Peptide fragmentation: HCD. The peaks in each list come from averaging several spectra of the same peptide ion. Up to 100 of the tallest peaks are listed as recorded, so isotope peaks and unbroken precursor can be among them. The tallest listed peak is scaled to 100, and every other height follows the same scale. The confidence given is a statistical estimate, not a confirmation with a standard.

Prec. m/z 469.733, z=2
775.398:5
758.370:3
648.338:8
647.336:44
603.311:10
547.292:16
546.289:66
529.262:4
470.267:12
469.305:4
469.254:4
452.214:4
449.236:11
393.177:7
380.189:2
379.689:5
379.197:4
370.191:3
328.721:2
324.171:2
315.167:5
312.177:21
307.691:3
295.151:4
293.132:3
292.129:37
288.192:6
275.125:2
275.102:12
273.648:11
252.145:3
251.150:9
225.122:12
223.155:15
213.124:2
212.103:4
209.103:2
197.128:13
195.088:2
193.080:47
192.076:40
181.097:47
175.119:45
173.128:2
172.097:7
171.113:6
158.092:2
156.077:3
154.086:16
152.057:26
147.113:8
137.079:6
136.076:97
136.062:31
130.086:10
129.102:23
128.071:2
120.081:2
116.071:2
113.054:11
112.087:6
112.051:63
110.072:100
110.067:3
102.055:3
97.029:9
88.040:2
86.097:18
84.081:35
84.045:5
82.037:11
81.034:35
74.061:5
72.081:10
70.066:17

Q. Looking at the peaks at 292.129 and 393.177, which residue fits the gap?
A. gap=101.048; residue=threonine (T); residue mass=101.048

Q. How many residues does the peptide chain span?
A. 7 residues in total.

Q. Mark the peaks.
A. 110.07: immonium H, 136.08: immonium Y, 546.29: y4, 175.12: y1, 647.34: y5, 292.13: b2, 312.18: y2, 70.07: immonium P, 547.29: y4+i, 275.10: b2-17, 449.24: y3, 273.65: y4^2, 648.34: y5+i, 393.18: b3, 137.08: immonium Y+i, 112.09: immonium R-17, 315.17: y5-18^2, 74.06: immonium T, 379.69: y6-17^2, 84.05: immonium Q-17, 775.40: y6, 379.20: y6-18^2, 295.15: y2-17, 529.26: y4-17, 293.13: b2+i, 758.37: y6-17, 158.09: y1-17, 324.17: y5^2, 275.13: HH internal, 380.19: y6-17^2+i

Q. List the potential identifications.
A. YQTPHHR (confident, 99%)

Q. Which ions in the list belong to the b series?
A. b2 and b3.